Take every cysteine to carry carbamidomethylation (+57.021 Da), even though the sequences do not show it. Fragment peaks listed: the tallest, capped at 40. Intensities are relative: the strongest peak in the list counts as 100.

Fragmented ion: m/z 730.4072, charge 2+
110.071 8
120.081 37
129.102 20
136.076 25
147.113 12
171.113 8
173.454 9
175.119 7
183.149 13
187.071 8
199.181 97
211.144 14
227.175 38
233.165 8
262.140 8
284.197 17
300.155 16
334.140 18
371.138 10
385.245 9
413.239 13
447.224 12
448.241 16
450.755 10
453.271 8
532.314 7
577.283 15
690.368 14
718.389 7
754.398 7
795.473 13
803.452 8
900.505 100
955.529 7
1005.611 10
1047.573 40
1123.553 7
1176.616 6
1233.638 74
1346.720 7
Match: LLGEFPLIESVDK
Confidence: 99%
Next best: none in contention
Formula: C68H110N14O21; Precursor error: +2.0 ppm; Bonds covered: 11 of 12; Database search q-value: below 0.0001; From protein: 2,3,4,5-tetrahydropyridine-2,6-dicarboxylate N-succinyltransferase (dapD, A0AA86E3B5); Protein positions: 202-214; Species: Sulfurospirillum multivorans; Measured neutral mass: 1458.800 Da
Annotation: 147.113 [y1] | 262.140 [y2] | 448.241 [y4] | 577.283 [y5] | 690.368 [y6] | 803.452 [y7] | 900.505 [y8] | 450.755 [y8²⁺] | 1047.573 [y9] | 1176.616 [y10] | 1233.638 [y11] | 1346.720 [y12] | 227.175 [b2] | 284.197 [b3] | 413.239 [b4] | 129.102 [y1-H2O] | 199.181 [a2] | 385.245 [a4] | 171.113 [LG internal] | 183.149 [PL-CO internal] | 187.071 [GE internal] | 211.144 [PL internal] | 300.155 [LGE internal] | 334.140 [GEF internal] | 447.224 [LGEF internal] | 453.271 [PLIE internal] | 120.081 [immonium F]

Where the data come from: The study's record names Sulfurospirillum multivorans and Sulfurospirillum cavolei NBRC 109482. The sample: material: cells; extract: crude extract, short SDS gel cleanup. The protein sample was treated with trypsin for digestion. MS instrument: Orbitrap Fusion | fragmentation: HCD.